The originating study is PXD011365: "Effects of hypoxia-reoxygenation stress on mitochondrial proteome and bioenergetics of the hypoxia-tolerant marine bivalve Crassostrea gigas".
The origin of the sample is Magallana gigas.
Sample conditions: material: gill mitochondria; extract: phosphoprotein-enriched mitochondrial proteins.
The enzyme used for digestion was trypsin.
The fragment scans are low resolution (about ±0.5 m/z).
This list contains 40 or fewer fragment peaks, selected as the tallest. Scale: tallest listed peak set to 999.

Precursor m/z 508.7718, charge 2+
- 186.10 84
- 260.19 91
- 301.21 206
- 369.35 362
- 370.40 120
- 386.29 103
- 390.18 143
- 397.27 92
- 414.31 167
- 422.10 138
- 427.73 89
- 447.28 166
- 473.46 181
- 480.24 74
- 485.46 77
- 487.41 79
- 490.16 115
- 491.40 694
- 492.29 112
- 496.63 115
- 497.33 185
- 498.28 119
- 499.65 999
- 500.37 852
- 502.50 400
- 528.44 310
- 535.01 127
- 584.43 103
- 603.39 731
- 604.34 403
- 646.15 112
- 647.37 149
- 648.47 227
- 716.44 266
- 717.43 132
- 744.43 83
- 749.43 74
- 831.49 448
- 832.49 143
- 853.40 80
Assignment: ANDLTNQLK
Certainty: almost certain, 99%
Next best: nothing close
Formula: C42H73N13O16
Precursor mass error: -0.8 ppm
Intensity explained: 49%
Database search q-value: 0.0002
Observed mass: 1015.529 Da
Peak identities: precursor-H2O++ 499.65, y5 603.39, y7 831.49, y4 502.50, y6 716.44, b3 301.21, b5-H2O 497.33, y8++ 473.46, b4 414.31, y7 isotope 832.49, y6 isotope 717.43, a4 386.29, b4-NH3 397.27, y2 260.19, b2 186.10, b8-NH3 853.40, a5 487.41, y4-NH3 485.46